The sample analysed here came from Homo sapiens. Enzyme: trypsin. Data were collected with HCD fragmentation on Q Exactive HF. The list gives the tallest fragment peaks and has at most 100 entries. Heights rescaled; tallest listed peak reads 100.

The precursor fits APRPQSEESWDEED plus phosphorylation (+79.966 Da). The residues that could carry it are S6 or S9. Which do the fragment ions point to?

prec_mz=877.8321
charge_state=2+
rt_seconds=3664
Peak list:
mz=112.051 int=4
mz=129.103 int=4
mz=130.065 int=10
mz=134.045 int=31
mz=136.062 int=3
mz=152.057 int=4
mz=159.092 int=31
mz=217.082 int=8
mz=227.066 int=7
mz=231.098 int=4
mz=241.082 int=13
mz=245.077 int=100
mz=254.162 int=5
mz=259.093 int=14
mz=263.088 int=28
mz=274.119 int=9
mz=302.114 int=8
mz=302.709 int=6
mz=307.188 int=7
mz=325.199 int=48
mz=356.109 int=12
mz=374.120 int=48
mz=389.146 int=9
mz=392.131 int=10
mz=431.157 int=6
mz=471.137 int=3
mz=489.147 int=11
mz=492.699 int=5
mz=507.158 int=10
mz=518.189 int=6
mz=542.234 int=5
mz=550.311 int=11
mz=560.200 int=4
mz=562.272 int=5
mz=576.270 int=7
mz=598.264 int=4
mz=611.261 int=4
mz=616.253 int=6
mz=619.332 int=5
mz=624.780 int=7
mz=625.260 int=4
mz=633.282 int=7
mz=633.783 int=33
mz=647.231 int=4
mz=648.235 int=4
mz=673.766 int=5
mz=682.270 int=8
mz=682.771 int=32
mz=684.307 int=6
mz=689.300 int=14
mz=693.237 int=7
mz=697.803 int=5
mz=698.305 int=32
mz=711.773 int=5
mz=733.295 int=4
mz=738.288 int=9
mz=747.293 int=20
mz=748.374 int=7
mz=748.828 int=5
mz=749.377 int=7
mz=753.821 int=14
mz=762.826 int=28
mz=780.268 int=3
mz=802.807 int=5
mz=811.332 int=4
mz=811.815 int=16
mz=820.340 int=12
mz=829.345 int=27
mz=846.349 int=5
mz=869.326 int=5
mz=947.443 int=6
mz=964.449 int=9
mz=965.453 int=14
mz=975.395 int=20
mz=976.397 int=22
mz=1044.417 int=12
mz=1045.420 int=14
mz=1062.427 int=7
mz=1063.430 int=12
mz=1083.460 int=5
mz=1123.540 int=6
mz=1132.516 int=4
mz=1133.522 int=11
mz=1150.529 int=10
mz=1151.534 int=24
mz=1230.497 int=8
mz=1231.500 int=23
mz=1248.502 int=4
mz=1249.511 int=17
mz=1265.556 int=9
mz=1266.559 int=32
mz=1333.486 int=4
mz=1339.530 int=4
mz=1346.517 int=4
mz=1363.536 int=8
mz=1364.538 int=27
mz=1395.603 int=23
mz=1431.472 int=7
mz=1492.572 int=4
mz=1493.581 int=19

Site: S6. Peptide: APRPQS[Phospho]EESWDEED. S6 fits y6 at 780.268, b7 at 846.349 and b8 at 975.395; the alternative, S9, fails to.

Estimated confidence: confident
Peak identities: y1 = 134.045; y2 = 263.088; y3 = 392.131; y4 = 507.158; y5 = 693.237; y6 = 780.268; b3 = 325.199; b5 = 550.311; b7 = 846.349; b8 = 975.395; b9 = 1062.427; b10 = 1248.502; b11 = 1363.536; b11 2+ = 682.270; b12 = 1492.572; y2-H2O = 245.077; y3-H2O = 374.120; y4-H2O = 489.147; b3-H2O = 307.188; b6-H3PO4 = 619.332; b7-H3PO4 = 748.374; b9-H3PO4 = 964.449; b9-H2O = 1044.417; b10-H3PO4 = 1150.529; b10-H2O = 1230.497; b11-H3PO4 = 1265.556; b11-NH3 = 1346.517; b11-H3PO4 2+ = 633.282; b12-H3PO4 2+ = 697.803; b13-NH3 2+ = 802.807; precursor-NH3 2+ = 869.326; internal ES = 217.082; internal EE-CO = 231.098; internal EE-H2O = 241.082; internal PR = 254.162; internal EE = 259.093; internal SW = 274.119; internal WD = 302.114; internal SWD = 389.146; internal WDE = 431.157; internal ESWD = 518.189; internal WDEE = 560.200; imm W = 159.092; b8 13C = 976.397; b9-H2O 13C = 1045.420